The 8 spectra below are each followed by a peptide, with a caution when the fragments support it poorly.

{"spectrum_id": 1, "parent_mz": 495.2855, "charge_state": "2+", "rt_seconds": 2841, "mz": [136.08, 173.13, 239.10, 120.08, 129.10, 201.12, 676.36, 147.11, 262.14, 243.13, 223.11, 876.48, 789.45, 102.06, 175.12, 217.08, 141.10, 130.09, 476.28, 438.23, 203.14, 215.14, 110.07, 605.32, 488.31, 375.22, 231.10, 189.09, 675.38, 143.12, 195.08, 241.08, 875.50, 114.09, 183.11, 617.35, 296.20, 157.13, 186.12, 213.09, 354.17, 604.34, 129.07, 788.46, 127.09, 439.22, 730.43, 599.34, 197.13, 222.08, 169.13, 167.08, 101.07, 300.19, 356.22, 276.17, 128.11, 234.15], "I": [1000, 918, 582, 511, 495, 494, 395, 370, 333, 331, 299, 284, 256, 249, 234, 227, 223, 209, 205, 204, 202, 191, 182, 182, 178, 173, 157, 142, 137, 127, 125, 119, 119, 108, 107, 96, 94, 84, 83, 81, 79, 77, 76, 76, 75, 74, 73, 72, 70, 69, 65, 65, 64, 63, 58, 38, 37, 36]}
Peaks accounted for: 173.13 a2 | 175.12 y1 | 183.11 b2-H2O | 201.12 b2 | 276.17 y2 | 296.20 b3-H2O | 476.28 y4 | 605.32 y5 | 676.36 y6 | 789.45 y7 | 876.48 y8
Match: ISLAQ(deam)SLTR
Certainty: near certain, 98%
Precursor mass error: +1.1 ppm | Intensity explained: 27% | Protein: Complement C3 (C3, A0A9L0RG95)

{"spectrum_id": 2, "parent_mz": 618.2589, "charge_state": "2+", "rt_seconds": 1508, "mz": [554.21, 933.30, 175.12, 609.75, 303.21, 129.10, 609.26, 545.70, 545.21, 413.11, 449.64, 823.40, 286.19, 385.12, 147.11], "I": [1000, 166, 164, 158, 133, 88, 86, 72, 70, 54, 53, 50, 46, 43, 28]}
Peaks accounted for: 129.10 y1-H2O | 147.11 y1 | 286.19 y2-NH3 | 303.21 y2 | 385.12 a3 | 413.11 b3 | 545.21 b9(2+) | 545.70 b9(2+) iso1 | 609.26 precursor-H2O(2+) | 609.75 precursor-NH3(2+) | 823.40 y7 | 933.30 b8
Match: C(cam)TEGFNSDRK with a sodium ion in place of a proton (+21.982 Da) (unlocalised)
Certainty: toss-up, 40%
Other possibilities: anything else (toss-up, 60%)

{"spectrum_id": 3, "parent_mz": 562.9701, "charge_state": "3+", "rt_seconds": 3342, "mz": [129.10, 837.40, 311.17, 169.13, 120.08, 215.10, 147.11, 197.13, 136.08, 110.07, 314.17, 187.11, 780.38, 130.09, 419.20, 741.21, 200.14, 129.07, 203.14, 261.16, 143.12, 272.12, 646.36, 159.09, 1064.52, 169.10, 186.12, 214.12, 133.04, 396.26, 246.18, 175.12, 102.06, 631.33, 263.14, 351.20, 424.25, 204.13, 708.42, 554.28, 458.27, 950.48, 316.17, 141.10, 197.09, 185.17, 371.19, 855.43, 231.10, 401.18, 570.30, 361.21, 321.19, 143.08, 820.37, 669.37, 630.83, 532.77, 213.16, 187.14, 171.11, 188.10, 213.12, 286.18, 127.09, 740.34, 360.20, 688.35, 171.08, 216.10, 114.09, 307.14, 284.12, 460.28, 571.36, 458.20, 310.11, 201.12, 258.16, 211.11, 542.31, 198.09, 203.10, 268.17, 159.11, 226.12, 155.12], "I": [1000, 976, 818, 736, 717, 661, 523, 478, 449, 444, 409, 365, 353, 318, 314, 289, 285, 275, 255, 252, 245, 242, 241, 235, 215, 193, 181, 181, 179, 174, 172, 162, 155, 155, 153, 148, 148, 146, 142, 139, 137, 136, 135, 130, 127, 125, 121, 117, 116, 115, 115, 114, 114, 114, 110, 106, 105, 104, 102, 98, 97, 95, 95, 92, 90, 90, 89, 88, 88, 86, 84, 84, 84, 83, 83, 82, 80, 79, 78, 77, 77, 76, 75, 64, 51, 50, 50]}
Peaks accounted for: 102.06 E immonium | 110.07 H immonium | 175.12 y1 | 187.11 a2 | 197.09 b2-H2O | 215.10 b2 | 268.17 int. LPG | 284.12 int. PGE | 286.18 a3 | 311.17 int. PVN | 314.17 b3 | 360.20 y3 | 419.20 y7(2+) | 424.25 int. LPVN | 532.77 y9(2+) | 554.28 y4 | 630.83 y11(2+) | 631.33 y11(2+) iso1 | 740.34 y6 | 820.37 y7-NH3 | 837.40 y7 | 950.48 y8 | 1064.52 y9
Match: VDVLPVNLPGEH(cam)GQR
Certainty: likely, 75%
Other possibilities: anything else (long shot, 25%)

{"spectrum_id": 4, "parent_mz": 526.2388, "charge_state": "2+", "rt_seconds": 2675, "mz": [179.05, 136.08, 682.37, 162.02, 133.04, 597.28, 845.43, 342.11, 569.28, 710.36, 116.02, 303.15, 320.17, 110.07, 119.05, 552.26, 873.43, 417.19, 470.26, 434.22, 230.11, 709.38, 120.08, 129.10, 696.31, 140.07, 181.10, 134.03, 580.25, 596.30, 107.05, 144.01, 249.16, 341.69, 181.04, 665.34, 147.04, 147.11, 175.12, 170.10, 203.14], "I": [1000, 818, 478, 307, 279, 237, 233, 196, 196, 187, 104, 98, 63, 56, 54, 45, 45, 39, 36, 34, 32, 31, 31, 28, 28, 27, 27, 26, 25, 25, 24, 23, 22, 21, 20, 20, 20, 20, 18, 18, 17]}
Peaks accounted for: 133.04 C(cam) immonium | 136.08 Y immonium | 179.05 y1 | 303.15 b2-NH3 | 320.17 b2 | 342.11 y2 | 417.19 b4-NH3 | 434.22 b4 | 569.28 a5 | 580.25 b5-NH3 | 597.28 b5 | 682.37 a6 | 710.36 b6 | 845.43 a7 | 873.43 b7
Match: YRGGYIYC(cam)
Certainty: near certain, 99%
Precursor mass error: +3.6 ppm | Intensity explained: 78% | Protein: Complement factor H (CFH, F7E3H8)

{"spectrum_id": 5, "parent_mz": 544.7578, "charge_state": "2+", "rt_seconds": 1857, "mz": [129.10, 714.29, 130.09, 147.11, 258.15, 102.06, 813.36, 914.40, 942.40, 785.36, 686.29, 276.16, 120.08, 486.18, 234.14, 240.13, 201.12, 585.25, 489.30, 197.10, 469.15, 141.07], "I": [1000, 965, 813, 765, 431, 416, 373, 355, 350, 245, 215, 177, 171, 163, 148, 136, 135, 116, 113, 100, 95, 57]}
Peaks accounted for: 102.06 E immonium | 129.10 y1-H2O | 130.09 y1-NH3 | 147.11 y1 | 258.15 y2-H2O | 276.16 y2 | 469.15 b4-NH3 | 486.18 b4 | 585.25 b5 | 686.29 a6 | 714.29 b6 | 785.36 a7 | 813.36 b7 | 914.40 a8 | 942.40 b8
Match: C(pyrocam)EGRVEVEK
Certainty: likely, 70%
Other possibilities: anything else (long shot, 30%)

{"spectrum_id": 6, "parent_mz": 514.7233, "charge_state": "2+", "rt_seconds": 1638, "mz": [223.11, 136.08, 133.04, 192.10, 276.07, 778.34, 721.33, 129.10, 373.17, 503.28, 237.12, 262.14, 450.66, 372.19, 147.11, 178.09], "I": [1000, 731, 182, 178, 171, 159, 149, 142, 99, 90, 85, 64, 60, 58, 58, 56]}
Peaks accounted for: 129.10 y1-H2O | 133.04 C(cam) immonium | 136.08 Y immonium | 147.11 y1 | 223.11 a2 | 262.14 y2 | 276.07 int. C(cam)D | 372.19 y3-H2O | 373.17 y3-NH3 | 503.28 y4 | 778.34 y6
Match: SYC(cam)DIQDK
Certainty: near certain, 99%
Precursor mass error: +3.9 ppm | Intensity explained: 84% | Protein: Complement component 4 binding protein alpha (C4BPA, A0A3Q2HVB6)

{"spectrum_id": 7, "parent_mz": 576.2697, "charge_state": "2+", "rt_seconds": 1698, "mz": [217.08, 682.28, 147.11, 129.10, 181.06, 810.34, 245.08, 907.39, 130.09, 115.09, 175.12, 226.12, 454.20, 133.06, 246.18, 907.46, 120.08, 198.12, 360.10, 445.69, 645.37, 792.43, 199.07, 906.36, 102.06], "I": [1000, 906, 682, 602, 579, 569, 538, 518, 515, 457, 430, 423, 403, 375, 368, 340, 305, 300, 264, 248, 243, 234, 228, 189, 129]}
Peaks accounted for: 102.06 E immonium | 120.08 F immonium | 129.10 y1-H2O | 130.09 y1-NH3 | 147.11 y1 | 217.08 a2 | 245.08 b2 | 246.18 y2 | 360.10 b3 | 645.37 y5 | 792.43 y6 | 906.36 b7 | 907.46 y7
Match: DQ(deam)DFNREVK
Certainty: very likely, 95%
Precursor mass error: -0.5 ppm | Intensity explained: 50% | Protein: Prothrombin (F2, F7BFJ1)

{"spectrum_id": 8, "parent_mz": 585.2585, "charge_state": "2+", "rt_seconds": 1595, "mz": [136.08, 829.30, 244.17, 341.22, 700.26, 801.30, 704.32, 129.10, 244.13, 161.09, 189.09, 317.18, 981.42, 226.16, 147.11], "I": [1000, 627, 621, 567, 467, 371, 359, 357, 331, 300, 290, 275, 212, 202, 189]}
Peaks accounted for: 129.10 y1-H2O | 136.08 Y immonium | 147.11 y1 | 161.09 a2 | 189.09 b2 | 226.16 y2-H2O | 244.17 y2 | 341.22 y3 | 700.26 b6 | 704.32 y6 | 829.30 b7 | 981.42 y8
Match: TSYNPDEPPK + a sodium ion in place of a proton (+21.982 Da) (site open)
Certainty: very likely, 90%
Protein: Fibrinogen gamma chain (FGG, F6W2Y1)

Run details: The sample was obtained from Equus caballus. The enzyme used for digestion was trypsin. Instrument: Q Exactive.